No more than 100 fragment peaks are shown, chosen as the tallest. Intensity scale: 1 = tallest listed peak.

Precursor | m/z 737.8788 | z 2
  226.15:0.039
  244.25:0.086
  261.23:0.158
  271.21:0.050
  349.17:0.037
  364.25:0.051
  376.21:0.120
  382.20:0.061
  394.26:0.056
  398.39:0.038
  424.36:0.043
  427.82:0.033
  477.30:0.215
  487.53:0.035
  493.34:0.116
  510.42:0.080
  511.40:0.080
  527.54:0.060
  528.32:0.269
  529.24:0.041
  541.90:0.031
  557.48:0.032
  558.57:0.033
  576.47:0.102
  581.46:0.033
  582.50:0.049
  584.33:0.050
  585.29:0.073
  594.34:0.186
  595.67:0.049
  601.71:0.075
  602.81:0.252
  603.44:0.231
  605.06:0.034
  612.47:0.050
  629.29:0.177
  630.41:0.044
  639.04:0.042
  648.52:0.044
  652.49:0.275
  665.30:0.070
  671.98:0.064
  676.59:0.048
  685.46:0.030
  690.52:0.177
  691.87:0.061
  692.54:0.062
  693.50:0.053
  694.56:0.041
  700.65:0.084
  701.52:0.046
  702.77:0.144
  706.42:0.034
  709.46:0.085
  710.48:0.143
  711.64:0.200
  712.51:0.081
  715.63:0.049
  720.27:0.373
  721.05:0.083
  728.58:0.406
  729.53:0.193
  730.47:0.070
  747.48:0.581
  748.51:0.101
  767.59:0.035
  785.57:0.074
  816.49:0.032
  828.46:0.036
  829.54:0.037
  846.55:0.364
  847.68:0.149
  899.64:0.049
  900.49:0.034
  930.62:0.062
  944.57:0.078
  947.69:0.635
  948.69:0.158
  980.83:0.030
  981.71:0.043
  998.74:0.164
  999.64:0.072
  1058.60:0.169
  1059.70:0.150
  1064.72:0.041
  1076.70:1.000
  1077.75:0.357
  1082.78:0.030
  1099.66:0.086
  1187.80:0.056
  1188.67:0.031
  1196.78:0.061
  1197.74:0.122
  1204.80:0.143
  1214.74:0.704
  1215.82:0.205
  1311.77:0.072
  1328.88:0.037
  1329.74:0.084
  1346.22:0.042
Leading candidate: GNVKETVGNVTDNK
Estimated probability: 99%
Chemical formula: C60H103N19O24; Monoisotopic mass: 1473.7423 Da; Precursor mass error: +0.5 ppm; Intensity explained: 71%; Backbone bonds with an ion: 13 of 13; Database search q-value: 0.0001
Marked peaks: 244.25 -> y2-NH3, 261.23 -> y2, 271.21 -> b3, 376.21 -> y3, 382.20 -> b4-NH3, 477.30 -> y4, 510.42 -> b5-H2O, 528.32 -> b5, 529.24 -> b5 iso1, 576.47 -> y5, 602.81 -> y11^2, 612.47 -> b6-NH3, 629.29 -> b6, 630.41 -> b6 iso1, 652.49 -> y12^2, 690.52 -> y6, 700.65 -> y13-H2O^2 or a7, 709.46 -> y13^2, 710.48 -> b7-H2O, 728.58 -> b7, 729.53 -> b7 iso1, 747.48 -> y7, 748.51 -> y7 iso1, 767.59 -> b8-H2O, 785.57 -> b8, 828.46 -> y8-H2O, 829.54 -> y8-NH3, 846.55 -> y8, 847.68 -> y8 iso1, 899.64 -> b9, 900.49 -> b9 iso1, 930.62 -> y9-NH3, 947.69 -> y9, 948.69 -> y9 iso1, 981.71 -> b10-NH3, 998.74 -> b10, 999.64 -> b10 iso1, 1058.60 -> y10-H2O, 1076.70 -> y10, 1077.75 -> y10 iso1, 1082.78 -> b11-NH3, 1099.66 -> b11, 1187.80 -> y11-NH3, 1188.67 -> y11-NH3 iso1, 1196.78 -> b12-H2O, 1197.74 -> b12-NH3, 1204.80 -> y11, 1214.74 -> b12, 1215.82 -> b12 iso1, 1311.77 -> b13-NH3, 1328.88 -> b13

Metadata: This sample is of Staphylococcus aureus subsp. aureus str. Newman origin. Protein cleavage by trypsin. Peptides were fragmented with CID. Fragment tolerance: 0.5 m/z.